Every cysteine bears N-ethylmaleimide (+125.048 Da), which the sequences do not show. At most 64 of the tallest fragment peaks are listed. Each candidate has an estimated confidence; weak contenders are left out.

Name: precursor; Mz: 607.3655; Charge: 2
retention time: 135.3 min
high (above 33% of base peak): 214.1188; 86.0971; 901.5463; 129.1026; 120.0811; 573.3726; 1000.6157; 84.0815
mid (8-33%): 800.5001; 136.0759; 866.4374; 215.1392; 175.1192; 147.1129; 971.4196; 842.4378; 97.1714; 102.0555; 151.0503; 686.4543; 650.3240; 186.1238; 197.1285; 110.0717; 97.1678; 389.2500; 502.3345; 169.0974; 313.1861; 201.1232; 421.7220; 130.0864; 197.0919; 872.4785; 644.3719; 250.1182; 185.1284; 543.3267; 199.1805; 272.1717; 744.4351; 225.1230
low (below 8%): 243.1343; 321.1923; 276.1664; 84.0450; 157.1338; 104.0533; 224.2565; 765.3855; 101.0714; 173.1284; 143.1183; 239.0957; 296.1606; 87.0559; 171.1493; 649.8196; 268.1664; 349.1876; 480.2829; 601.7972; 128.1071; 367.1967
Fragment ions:
y1	175.12
y2	276.17
y3	389.25
y4	502.33
y5	573.37
y6	686.45
y7	800.50
y8	901.55
y9	1000.62
b2	214.12
b3	313.19
b2-NH3	197.09
b3-NH3	296.16
a2	186.12
int. IA-CO	157.13
int. VT-CO	173.13
int. IA	185.13
int. IT-H2O	197.13
int. VT	201.12
int. IT	215.14
L/I immonium	86.10
N immonium	87.06
Top candidate: VNVTNIAIITR
Probability: 99%
Formula: C53H96N16O16
Calculated mass: 1212.7190 Da
Precursor error: -2.1 ppm
Share of listed intensity explained: 51%
Protein: Pre-mRNA-splicing factor CWC22 homolog (ncm, Q9VJ87)
Protein positions: 430-440
Taxon: Drosophila melanogaster
Measured neutral mass: 1212.716 Da
Stretches of unproven order: V1-N2

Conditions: organism=Drosophila melanogaster. The sample: strain: S2R+; material: cells; genotype: control knockdown (lacZ dsRNA). Enzymatic digestion was performed using trypsin. Instrument: Q Exactive Plus, HCD.